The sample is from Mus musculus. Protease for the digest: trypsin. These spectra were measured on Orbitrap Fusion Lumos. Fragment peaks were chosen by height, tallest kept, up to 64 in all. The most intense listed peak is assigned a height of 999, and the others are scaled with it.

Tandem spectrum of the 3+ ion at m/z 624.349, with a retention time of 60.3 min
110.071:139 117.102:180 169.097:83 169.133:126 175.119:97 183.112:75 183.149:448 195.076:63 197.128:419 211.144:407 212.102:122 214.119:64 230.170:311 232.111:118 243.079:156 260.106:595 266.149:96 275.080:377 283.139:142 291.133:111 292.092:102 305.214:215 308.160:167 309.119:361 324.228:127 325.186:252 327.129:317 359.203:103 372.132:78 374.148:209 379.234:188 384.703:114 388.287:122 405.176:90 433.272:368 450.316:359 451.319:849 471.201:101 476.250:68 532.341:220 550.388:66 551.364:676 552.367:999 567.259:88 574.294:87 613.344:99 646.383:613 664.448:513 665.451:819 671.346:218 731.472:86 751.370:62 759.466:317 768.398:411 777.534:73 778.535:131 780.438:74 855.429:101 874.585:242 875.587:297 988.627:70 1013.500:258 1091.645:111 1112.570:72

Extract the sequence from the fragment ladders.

The precursor appears at m/z 624.349 with charge 3+; its neutral mass is 1870.025 Da.

y ions: C-terminus first, starting mass water plus a proton (19.018):
y1 175.119: +156.101 = R
y3 359.203: +184.084 = a gap (could be P + S, in either order)
y5 574.294: +215.091 = a gap (could be N + T, or Q + S, in either order)
y6 671.346: +97.052 = P
y7 768.398: +97.052 = P
y8 855.429: +87.031 = S
y10 1013.500: +158.071 = a gap (could be A + S, or G + T, in either order)
y11 1112.570: +99.070 = V
What remains between the final y ion and the whole peptide (MH+)? 758.46 = a gap, left open

We read the b series from the N-terminus, starting from a proton (1.007):
b1 433.272: +432.265 = Q with the terminal +304.21
b2 532.341: +99.069 = V
b3 646.383: +114.042 = N
b4 759.466: +113.083 = L/I

That gives (tmtpro)-QVNLV(158.071 Da)SPP(215.091 Da)(184.084 Da)R; these steps do not settle the rest. Leu and Ile weigh the same, so both are written L.

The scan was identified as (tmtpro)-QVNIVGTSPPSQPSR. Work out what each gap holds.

158.071 Da is GT, whose residues add up to 158.069.
215.091 Da is SQ, whose residues add up to 215.091.
184.084 Da is PS, whose residues add up to 184.085.
Its calculated mass is 1870.023 Da, and the precursor gives 1870.025.

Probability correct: 99%
What each peak is: 646.38 b3 | 768.40 y7 | 433.27 b1 | 759.47 b4 | 1013.50 y10 | 532.34 b2 | 671.35 y6 | 305.21 tag ion | 384.70 y7++ | 359.20 y3 | 855.43 y8 | 175.12 y1 | 574.29 y5 | 731.47 a4 | 1112.57 y11 | 751.37 y7-NH3